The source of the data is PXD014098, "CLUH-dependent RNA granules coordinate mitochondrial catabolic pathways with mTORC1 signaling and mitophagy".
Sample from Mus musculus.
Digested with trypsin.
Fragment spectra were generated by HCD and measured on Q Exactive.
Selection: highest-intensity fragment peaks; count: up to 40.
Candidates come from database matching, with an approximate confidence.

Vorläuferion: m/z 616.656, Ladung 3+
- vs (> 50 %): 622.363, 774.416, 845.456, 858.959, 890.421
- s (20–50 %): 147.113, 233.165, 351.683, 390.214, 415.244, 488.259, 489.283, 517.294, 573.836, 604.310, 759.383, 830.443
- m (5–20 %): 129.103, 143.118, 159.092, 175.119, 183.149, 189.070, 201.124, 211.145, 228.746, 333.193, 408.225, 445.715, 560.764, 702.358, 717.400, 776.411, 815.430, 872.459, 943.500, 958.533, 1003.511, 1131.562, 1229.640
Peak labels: 774.42 (y7); 858.96 (y16++); 890.42 (b8); 845.46 (y8); 489.28 (y4); 604.31 (y5); 390.21 (y3); 830.44 (y15++); 147.11 (y1); 445.72 (b8++); 159.09 (imm. W); 129.10 (y1-H2O); 702.36 (int PFRVSD); 1003.51 (b9); 717.40 (y6); 333.19 (y2); 958.53 (y9); 1131.56 (b11); 189.07 (b2)
Sequence: MGPFRVSDLAGLDVGWK
ID confidence: secure, 99%
Modifications: none | Theoretical neutral mass: 1846.9400 Da | Share of listed intensity explained: 57% | Bonds covered: 11 of 16 | Protein match: Peroxisomal bifunctional enzyme (Ehhadh, Q9DBM2) | Residues: 511-527 | Taxon: Mus musculus